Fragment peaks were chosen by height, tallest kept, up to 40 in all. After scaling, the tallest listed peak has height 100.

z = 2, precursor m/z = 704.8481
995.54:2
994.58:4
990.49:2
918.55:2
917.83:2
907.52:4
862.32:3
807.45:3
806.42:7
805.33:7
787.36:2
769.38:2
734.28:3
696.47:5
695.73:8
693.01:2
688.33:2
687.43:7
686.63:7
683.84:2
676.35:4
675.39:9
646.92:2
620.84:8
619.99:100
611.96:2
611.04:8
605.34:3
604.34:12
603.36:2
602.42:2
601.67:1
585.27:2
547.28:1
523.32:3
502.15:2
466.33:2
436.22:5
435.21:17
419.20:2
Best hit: GLPFSTMAGQTGGGK
Probability correct: 99%
Modifications: none | Calculated monoisotopic mass: 1407.6816 Da | Backbone bonds with an ion: 8 of 14 | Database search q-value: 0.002 | Precursor neutral mass: 1407.682 Da | Cleavage: one end was not made by the enzyme | Residues the ladder does not order: G1-L2, P3-F4, T11-K15
Labelled peaks:
- y5, 419.20
- b5, 502.15
- y6, 547.28
- b6-H2O, 585.27
- b6, 603.36
- y7, 604.34
- y7 M+1, 605.34
- y13(2+), 619.99
- y8, 675.39
- p-H2O(2+), 695.73
- b7, 734.28
- b8, 805.33
- y9, 806.42
- y9 M+1, 807.45
- b9, 862.32
- y10, 907.52
- b10, 990.49
- y11, 994.58
- y11 M+1, 995.54

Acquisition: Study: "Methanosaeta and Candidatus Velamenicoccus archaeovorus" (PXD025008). Experimental condition: run type: fraction series; organism: Methanosaeta and Candidatus Velamenicoccus archaeovorus (enrichment culture); material: cells; medium: methanogenic medium with limonene as carbon source; fraction: gel slice 10. Digestion enzyme: trypsin. MS instrument: LTQ Orbitrap Velos | fragmentation: CID. Fragment masses are of low resolution, good to about 0.5 m/z.